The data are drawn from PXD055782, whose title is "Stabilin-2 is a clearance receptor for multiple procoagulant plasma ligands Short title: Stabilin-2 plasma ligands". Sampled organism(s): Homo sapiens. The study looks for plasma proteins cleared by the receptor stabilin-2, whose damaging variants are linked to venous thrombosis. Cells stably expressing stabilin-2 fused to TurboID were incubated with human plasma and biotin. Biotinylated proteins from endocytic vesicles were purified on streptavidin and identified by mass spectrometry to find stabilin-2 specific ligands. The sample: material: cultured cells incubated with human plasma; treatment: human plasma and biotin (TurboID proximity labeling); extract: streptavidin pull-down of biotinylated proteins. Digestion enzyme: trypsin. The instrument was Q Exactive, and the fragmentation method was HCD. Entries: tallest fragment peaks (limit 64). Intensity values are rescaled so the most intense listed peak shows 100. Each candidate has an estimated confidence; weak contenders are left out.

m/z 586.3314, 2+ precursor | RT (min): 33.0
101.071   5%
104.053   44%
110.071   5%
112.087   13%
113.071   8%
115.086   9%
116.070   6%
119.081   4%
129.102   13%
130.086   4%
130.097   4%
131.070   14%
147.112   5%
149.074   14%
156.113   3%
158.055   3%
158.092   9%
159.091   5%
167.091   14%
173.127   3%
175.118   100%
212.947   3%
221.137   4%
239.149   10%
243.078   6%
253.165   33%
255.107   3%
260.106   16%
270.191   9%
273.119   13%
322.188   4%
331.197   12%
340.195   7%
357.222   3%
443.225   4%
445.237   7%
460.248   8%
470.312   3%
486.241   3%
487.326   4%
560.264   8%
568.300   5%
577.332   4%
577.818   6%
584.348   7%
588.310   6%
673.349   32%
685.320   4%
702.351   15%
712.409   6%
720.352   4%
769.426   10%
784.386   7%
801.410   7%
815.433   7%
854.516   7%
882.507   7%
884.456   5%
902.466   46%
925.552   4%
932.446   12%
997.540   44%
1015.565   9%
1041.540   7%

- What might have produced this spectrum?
  LRSINQGLDR
Estimated confidence: 99%

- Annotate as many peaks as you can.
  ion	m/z
y1	175.118
y4	460.248
y5	588.310
y6	702.351
y7	815.433
y8	902.466
b2	270.191
b3	357.222
b4	470.312
b5	584.348
b6	712.409
b7	769.426
b8	882.507
b9	997.540
y1-NH3	158.092
y2-NH3	273.119
y4-NH3	443.225
y6-NH3	685.320
y8-H2O	884.456
y9-NH3	1041.540
b2-NH3	253.165
b3-NH3	340.195
a8	854.516
p-NH3^2+	577.818
immonium Q	101.071
immonium R-NH3	112.087

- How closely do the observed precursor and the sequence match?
  Calculated m/z 586.3307 implies an error of +1.1 ppm.